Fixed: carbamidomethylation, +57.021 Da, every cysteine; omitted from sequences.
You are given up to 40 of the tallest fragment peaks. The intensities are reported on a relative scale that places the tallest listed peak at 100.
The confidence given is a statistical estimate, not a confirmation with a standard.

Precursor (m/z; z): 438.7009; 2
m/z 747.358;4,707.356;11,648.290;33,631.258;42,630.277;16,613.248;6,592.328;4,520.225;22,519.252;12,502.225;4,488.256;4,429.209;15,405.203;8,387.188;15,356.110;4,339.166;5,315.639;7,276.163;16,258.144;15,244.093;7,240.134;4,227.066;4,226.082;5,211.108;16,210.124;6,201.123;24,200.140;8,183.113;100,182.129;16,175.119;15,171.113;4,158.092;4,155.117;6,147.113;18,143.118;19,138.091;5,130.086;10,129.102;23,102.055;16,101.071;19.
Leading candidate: EVQDEEK (firm, 99%)
Chemical formula: C35H57N9O17
Theoretical neutral mass: 875.3872 Da
Mass error: +0.0 ppm
Bond coverage: 6 of 6
Neutral mass: 875.387 Da
Order taken from the database: none
Peak labels: 147.113 y(1) +K | 276.163 y(2) +E | 405.203 y(3) +E | 520.225 y(4) +D | 648.290 y(5) +Q | 747.358 y(6) +V | 129.102 y(1)-H2O | 130.086 y(1)-NH3 | 258.144 y(2)-H2O | 387.188 y(3)-H2O | 502.225 y(4)-H2O | 630.277 y(5)-H2O | 631.258 y(5)-NH3 | 315.639 y(5)-H2O^2 | 211.108 b(2)-H2O | 339.166 b(3)-H2O | 102.055 a(1) | 201.123 a(2) | 244.093 internal-QD | 101.071 immonium Q

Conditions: The sample was taken from Homo sapiens. The study asks how the Salmonella Typhimurium effector SopB reorganizes host vimentin around Salmonella-containing vacuoles. Vimentin was immunoprecipitated from mock-treated and Salmonella-infected human epithelial cells, and the co-precipitated host and bacterial proteins were identified by LC-MS/MS. Sample details: material: cell lysate; extract: anti-vimentin immunoprecipitation. Protease for the digest: trypsin. Run on Q Exactive HF, fragmented with HCD.